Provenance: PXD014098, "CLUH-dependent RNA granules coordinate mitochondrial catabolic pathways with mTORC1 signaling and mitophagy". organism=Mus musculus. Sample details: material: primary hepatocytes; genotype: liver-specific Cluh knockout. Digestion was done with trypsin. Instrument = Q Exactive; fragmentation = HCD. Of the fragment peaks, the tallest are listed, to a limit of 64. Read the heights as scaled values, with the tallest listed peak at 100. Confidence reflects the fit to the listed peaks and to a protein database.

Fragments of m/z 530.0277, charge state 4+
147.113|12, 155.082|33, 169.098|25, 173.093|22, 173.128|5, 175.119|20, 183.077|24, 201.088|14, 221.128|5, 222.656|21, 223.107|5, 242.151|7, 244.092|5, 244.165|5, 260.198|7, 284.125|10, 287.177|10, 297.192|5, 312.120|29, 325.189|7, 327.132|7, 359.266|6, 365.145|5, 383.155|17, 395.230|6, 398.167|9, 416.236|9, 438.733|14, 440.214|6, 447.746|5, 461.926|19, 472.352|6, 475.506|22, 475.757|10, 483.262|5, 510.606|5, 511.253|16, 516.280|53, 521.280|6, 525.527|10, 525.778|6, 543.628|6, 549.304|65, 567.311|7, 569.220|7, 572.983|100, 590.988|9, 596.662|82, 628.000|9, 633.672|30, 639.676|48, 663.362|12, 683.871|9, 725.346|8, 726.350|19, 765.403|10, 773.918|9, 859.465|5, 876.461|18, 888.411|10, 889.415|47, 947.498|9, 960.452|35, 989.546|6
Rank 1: EAEAAVYHRQLFEELRR
Assignment confidence: 99%
Formula: C93H145N29O28
Theoretical neutral mass: 2116.0814 Da
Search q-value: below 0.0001
Neutral mass: 2116.082 Da
Order taken from the database: E1-A2, R9-E13, L15-R16
Ions assigned: 572.983: y(13)+++, 596.662: y(14)+++, 549.304: y(12)+++, 516.280: y(11)+++, 639.676: y(15)+++, 312.120: b(3)-H2O, 183.077: b(2)-H2O, 173.093: a(2), 222.656: y(3)++, 175.119: y(1), 461.926: y(10)+++, 383.155: b(4)-H2O, 201.088: b(2), 525.527: prec-H2O++++, 765.403: y(11)-NH3++, 287.177: y(4)++, 683.871: y(10)-NH3++, 773.918: y(11)++, 416.236: y(9)+++, 242.151: QL internal, 525.778: prec-H2O++++ iso1, 447.746: y(14)++++